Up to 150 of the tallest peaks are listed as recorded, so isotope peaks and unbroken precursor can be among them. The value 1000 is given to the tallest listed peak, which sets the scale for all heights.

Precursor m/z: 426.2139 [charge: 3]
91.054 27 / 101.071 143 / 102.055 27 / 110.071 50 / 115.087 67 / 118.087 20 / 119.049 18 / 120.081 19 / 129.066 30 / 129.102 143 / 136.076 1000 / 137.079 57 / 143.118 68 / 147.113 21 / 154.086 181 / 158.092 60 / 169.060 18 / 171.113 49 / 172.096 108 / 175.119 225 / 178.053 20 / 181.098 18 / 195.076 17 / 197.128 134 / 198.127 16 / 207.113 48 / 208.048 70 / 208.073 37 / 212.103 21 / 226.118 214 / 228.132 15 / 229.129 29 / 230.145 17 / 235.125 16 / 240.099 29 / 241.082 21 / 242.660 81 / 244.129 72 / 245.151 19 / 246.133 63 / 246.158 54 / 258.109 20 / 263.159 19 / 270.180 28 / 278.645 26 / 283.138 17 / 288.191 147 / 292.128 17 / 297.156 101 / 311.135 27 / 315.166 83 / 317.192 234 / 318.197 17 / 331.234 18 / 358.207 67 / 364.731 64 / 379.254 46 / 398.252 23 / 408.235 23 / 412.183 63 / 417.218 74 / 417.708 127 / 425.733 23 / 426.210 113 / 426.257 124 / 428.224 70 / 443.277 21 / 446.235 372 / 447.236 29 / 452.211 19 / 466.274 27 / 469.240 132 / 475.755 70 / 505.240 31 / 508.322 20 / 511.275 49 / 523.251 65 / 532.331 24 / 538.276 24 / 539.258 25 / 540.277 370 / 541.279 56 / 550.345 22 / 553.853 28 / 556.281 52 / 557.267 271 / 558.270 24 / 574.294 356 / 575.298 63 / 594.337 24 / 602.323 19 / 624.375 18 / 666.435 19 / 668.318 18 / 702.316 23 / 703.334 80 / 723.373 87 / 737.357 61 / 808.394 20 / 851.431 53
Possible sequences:
1) KDPQAYQEAAR [confident]
Formula: C54H85N17O19
Monoisotopic mass: 1275.6208 Da
Explained intensity: 59%
Bonds covered: 8 of 10
Source protein: Uncharacterized protein (RAM_00890, A0A9R0NQB4)
Position in protein: 362-372
Protein's organism: Amycolatopsis mediterranei
Neutral mass: 1275.620 Da
Assignments: imm Q (101.071), imm E (102.055), imm Y (136.076), imm Y 13C (137.079), y1-NH3 (158.092), y1 (175.119), b2-H2O (226.118), y2-NH3 (229.129), b4^2+ (235.125), b2 (244.129), y2 (246.158), y5-H2O^2+ (278.645), internal YQ (292.128), internal PQA (297.156), y3 (317.192), y3 13C (318.197), internal DPQA (412.183), y4-H2O (428.224), y4 (446.235), y4 13C (447.236), b4-NH3 (452.211), b4 (469.240), b5-NH3 (523.251), b5 (540.277), b5 13C (541.279), y5-H2O (556.281), y5-NH3 (557.267), y5-NH3 13C (558.270), y5 (574.294), y5 13C (575.298), b6 (703.334), y6 (737.357), y7 (808.394)
Further peaks fit a co-eluting peptide: EGAAVQEQYKR (3+), giving b3 (258.109), y3 (466.274), y4 (594.337), y5 (723.373), y6 (851.431)

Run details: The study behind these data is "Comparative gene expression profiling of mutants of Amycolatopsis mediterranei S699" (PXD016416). The sample material stems from Amycolatopsis mediterranei S699. Recorded for this sample: material: cells. The digestion used trypsin. Analysis was carried out on Q Exactive.